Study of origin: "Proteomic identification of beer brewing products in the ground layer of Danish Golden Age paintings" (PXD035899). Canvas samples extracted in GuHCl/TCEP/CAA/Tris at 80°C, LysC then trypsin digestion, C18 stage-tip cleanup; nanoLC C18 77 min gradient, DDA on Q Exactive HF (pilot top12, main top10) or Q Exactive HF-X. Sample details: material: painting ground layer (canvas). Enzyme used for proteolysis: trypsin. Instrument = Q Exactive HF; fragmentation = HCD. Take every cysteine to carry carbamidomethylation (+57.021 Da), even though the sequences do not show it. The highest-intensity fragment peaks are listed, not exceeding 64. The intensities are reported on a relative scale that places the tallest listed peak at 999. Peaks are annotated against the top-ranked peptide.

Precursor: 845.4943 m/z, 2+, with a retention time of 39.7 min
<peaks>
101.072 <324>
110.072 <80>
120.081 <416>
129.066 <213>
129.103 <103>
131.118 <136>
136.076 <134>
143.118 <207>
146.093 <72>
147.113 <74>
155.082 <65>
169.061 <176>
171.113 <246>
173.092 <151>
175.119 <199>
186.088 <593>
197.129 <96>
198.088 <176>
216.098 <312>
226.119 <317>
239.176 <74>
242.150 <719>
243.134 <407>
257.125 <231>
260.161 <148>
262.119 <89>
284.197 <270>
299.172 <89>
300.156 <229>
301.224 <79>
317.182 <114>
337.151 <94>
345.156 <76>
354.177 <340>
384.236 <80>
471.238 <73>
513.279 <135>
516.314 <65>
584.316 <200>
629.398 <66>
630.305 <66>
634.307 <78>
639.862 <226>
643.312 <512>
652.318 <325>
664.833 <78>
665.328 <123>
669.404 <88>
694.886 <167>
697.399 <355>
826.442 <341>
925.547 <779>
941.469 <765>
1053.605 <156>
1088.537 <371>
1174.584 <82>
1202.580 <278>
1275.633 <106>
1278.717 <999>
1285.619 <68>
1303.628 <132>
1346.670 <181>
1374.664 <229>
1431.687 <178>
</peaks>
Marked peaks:
- y1, 175.119
- y4, 516.314
- y5, 629.398
- y8, 925.547
- y9, 1053.605
- y11, 1278.717
- y11++, 639.862
- b2, 171.113
- b3, 284.197
- y12-H2O++, 694.886
- a2, 143.118
- int(QPQ), 354.177
- imm. Q, 101.072
Possible peptides:
#1 GIIQPQQPAQLEVIR: 99%
PTMs: none | Chemical formula: C75H128N22O22 | Monoisotopic mass: 1688.9574 Da | Bonds covered: 8 of 14 | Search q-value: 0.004 | Observed mass: 1688.974 Da | Order not shown by the fragments: G1-I2, P5-Q6, P8-Q10, E12-I14